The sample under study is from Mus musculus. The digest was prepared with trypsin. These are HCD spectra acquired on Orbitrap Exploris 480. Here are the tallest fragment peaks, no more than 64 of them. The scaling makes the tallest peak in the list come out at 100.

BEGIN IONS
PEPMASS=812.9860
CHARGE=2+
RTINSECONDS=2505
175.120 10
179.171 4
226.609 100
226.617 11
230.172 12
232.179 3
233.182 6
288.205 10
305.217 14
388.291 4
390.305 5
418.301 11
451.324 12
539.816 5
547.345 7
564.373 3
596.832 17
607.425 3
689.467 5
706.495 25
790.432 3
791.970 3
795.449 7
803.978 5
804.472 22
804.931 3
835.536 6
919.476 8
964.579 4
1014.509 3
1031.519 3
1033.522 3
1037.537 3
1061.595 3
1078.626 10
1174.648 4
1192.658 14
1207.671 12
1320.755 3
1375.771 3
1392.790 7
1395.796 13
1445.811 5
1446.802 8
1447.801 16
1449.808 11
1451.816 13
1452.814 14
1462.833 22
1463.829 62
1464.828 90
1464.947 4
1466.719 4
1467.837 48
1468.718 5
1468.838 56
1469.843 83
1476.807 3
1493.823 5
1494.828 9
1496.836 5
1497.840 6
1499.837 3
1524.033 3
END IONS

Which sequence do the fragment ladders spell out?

The precursor is at m/z 812.9860, its charge is 2+, and its neutral mass is 1623.957 Da.

y series, read from the C-terminus, starting from water plus a proton (19.018):
y1 451.324: +432.306 = K(+304.21)
y2 607.425: +156.101 = R
y3 706.495: +99.070 = V
y4 835.536: +129.041 = E
y5 964.579: +129.043 = E
y6 1078.626: +114.047 = N
y7 1207.671: +129.045 = E
MH+ minus the last y ion: 417.29 = L/I with the terminal +304.21

b series, read from the N-terminus, starting from a proton (1.007):
b1 418.301: +417.294 = L/I with the terminal +304.21
b2 547.345: +129.044 = E
b4 790.432: +243.087 = a mass that would fit D + Q, or E + N, or G + W
b5 919.476: +129.044 = E
b7 1174.648: +255.172 = a mass that would fit R + V
Gap between the last b ion and the whole peptide (MH+, less water): 432.31 = K(+304.21)

This spectrum was matched to [TMTpro]-IENEEVRK[TMTpro], which has a computed mass of 1623.944 Da. The steps do not tell L from I, so the letters chosen there are not shown by the ladders.

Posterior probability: 99%
Fragment annotation: 305.22 is whole tag; 390.31 is a1; 418.30 is b1; 451.32 is y1; 539.82 is y6++; 547.35 is b2; 607.43 is y2; 689.47 is y3-NH3; 706.50 is y3; 790.43 is b4; 803.98 is precursor-H2O++; 804.47 is precursor-NH3++; 835.54 is y4; 919.48 is b5; 964.58 is y5; 1061.60 is y6-NH3; 1078.63 is y6; 1174.65 is b7; 1207.67 is y7